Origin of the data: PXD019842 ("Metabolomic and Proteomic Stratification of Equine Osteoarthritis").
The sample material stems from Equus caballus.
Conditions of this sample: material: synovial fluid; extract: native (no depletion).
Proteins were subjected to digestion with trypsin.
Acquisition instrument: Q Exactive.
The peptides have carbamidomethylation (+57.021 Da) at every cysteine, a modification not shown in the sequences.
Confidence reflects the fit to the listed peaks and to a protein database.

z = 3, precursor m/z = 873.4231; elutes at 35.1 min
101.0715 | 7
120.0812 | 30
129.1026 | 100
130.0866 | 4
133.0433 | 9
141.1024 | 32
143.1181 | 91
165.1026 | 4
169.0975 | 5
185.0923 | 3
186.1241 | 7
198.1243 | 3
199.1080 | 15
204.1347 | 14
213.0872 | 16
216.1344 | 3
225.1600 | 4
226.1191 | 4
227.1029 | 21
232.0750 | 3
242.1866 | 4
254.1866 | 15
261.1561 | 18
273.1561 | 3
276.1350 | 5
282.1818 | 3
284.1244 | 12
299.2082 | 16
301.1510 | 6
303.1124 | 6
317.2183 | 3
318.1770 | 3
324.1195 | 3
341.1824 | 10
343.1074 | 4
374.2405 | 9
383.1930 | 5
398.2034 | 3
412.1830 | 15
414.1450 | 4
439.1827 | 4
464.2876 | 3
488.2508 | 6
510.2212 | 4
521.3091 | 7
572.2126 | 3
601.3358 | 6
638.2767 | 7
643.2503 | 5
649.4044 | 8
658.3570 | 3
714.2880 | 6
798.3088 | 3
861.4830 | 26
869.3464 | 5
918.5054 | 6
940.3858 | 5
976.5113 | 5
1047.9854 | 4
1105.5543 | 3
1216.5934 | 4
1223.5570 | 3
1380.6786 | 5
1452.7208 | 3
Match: LKPEPDAQCAAFQEDPDK(glut)FLGK
Confidence in the match: 30%
Peaks accounted for:
101.0715  imm. Q
120.0812  imm. F
129.1026  y1-H2O
130.0866  y1-NH3
133.0433  imm. C(cam)
186.1241  y2-H2O
204.1347  y2
225.1600  b2-NH3
242.1866  b2
299.2082  y3-H2O
317.2183  y3
464.2876  y4